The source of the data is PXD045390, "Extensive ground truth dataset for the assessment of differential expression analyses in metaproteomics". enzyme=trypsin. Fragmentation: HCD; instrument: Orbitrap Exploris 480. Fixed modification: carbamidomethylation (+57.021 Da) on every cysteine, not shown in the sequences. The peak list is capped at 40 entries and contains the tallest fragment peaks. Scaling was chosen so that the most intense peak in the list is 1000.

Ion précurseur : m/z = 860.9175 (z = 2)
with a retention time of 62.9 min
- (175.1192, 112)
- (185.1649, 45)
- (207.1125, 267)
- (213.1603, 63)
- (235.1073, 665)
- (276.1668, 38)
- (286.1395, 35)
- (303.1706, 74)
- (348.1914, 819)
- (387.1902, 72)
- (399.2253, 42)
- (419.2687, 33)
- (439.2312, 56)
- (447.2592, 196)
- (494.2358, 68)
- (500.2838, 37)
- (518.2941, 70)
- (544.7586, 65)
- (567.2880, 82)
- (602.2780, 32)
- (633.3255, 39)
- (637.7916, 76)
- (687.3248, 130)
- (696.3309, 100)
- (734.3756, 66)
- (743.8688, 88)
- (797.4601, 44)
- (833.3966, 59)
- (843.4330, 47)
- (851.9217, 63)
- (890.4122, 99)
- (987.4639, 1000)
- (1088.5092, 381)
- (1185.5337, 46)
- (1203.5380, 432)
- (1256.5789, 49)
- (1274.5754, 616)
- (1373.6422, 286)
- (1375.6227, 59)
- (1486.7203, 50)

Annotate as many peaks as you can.
175.1192 = y1, 276.1668 = y2, 439.2312 = y3, 567.2880 = y4, 696.3309 = y5, 833.3966 = y6, 890.4122 = y7, 987.4639 = y8, 494.2358 = y8++, 1088.5092 = y9, 544.7586 = y9++, 1203.5380 = y10, 602.2780 = y10++, 1274.5754 = y11, 637.7916 = y11++, 1373.6422 = y12, 687.3248 = y12++, 1486.7203 = y13, 743.8688 = y13++, 235.1073 = b2, 348.1914 = b3, 447.2592 = b4, 518.2941 = b5, 633.3255 = b6, 734.3756 = b7, 1185.5337 = y10-H2O, 500.2838 = b5-H2O, 207.1125 = a2, 185.1649 = int IV-CO, 213.1603 = int IV, 286.1395 = int VAD, 387.1902 = int VADT, 399.2253 = int IVAD

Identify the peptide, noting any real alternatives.
SFIVADTPGHEQYTR 0.99

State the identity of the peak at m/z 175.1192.
Identity of m/z 175.1192: y1 - the last residue (R), charge 1+.